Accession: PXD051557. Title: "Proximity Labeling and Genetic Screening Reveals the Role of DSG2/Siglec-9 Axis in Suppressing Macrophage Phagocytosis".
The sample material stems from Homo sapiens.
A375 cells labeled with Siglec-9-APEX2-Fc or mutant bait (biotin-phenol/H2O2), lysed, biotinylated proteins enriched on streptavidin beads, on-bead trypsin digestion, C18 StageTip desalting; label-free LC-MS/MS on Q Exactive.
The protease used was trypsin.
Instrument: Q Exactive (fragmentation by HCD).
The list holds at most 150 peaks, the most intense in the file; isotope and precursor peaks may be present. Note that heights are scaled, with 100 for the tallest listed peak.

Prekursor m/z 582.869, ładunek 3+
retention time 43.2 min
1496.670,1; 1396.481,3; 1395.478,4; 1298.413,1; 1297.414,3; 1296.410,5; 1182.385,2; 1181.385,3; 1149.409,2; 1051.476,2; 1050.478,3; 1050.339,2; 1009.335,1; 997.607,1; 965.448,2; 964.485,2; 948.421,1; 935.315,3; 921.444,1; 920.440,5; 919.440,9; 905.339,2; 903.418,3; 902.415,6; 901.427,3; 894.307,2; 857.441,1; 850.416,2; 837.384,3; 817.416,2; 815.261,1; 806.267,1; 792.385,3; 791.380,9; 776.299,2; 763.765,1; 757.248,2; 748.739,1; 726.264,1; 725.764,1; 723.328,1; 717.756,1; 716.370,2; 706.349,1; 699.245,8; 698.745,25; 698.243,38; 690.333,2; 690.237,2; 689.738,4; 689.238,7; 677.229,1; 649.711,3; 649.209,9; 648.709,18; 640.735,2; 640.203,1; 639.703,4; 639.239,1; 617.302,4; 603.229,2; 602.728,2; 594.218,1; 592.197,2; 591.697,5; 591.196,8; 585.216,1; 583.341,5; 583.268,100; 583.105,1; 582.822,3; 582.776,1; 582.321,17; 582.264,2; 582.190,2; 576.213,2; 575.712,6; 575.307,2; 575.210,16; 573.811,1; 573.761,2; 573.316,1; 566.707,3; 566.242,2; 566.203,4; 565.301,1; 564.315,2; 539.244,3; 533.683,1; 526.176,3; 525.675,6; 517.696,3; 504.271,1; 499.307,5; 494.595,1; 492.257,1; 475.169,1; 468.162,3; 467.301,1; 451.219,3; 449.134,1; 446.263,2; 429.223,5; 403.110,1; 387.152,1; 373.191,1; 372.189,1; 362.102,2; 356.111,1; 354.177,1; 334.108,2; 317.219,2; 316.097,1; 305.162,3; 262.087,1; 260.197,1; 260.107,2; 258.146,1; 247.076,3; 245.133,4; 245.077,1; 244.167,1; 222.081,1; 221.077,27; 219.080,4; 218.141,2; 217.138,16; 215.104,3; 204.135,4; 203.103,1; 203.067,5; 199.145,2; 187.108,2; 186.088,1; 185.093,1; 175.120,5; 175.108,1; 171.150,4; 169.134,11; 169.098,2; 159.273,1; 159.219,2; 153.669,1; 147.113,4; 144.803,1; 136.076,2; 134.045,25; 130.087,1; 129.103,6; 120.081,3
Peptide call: VN(+0.98)GDDHHEEDMDMSD 98%
Monoisotopic mass: 1745.5781 Da
Bonds covered: 11 of 14
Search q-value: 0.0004
Organism: Homo sapiens
Precursor neutral mass: 1745.585 Da
Peak annotations: 698.243 is b12 2+, 221.077 is y2, 698.745 is b12 2+ isotope, 134.045 is y1, 575.210 is b10 2+, 699.245 is b12 2+ 2nd isotope, 689.238 is b12-H2O 2+, 575.712 is b10 2+ isotope, 203.067 is y2-H2O, 689.738 is b12-H2O 2+ isotope, 1395.478 is b12, 566.203 is b10-H2O 2+, 1396.481 is b12 isotope, 215.104 is b2, 517.696 is b9 2+, 566.707 is b10-H2O 2+ isotope, 334.108 is y3-H2O, 640.735 is b11 2+, 690.237 is b12-H2O 2+ 2nd isotope, 1149.409 is b10, 576.213 is b10 2+ 2nd isotope, 362.102 is int DMD, 905.339 is b8, 776.299 is b7, 187.108 is a2, 639.239 is b6, 763.765 is b13 2+, 449.134 is y4-H2O, 222.081 is y2 isotope, 815.261 is y14-H2O 2+, 403.110 is int N(+0.98)GDD, 387.152 is b4